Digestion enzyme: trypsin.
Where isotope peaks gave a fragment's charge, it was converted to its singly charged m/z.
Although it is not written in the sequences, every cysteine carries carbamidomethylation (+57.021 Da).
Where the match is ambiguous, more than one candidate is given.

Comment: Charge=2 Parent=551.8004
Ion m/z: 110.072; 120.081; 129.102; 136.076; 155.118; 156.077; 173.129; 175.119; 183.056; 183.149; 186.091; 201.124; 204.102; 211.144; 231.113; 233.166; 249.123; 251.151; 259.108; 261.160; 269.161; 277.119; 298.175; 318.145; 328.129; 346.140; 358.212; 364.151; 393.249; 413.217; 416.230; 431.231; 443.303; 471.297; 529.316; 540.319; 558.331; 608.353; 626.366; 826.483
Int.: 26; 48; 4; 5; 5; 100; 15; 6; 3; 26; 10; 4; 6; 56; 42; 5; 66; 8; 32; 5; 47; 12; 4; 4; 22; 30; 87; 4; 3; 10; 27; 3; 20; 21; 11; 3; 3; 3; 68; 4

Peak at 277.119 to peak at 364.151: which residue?
The observed gap, 87.032, agrees with the residue mass of serine (S), 87.032.

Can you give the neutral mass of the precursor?
Applying (m/z − 1.00728) × 2 yields 1101.586 Da.

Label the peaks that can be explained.
110.072 Imm-H, 120.081 Imm-F, 156.077 y1, 173.129 int(SL-28), 183.149 int(LP-28), 201.124 int(SL), 211.144 int(LP), 233.166 int(LF-28), 249.123 a2, 251.151 y2-18, 259.108 b2-18, 261.160 int(LF), 269.161 y2, 277.119 b2, 298.175 int(SLP), 346.140 b3-18, 358.212 int(PLF), 364.151 b3, 416.230 y3, 471.297 int(LPLF), 529.316 y4, 626.366 y5, 826.483 y7

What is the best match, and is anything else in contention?
* EFSLPLFLH | 99%